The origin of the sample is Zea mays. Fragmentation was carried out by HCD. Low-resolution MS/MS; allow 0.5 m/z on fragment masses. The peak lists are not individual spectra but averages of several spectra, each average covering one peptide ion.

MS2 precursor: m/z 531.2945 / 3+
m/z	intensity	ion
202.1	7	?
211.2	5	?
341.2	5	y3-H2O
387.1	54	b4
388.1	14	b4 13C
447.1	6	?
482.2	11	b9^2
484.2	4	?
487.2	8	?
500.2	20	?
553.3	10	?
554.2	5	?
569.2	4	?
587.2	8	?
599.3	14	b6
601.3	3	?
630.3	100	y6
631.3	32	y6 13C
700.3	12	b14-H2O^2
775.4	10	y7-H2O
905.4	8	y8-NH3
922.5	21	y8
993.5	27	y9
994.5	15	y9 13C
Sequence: VSAEVIAEYTVAALR
How sure: highly likely, 90%
Intensity explained: 81% | Bonds covered: 4 of 14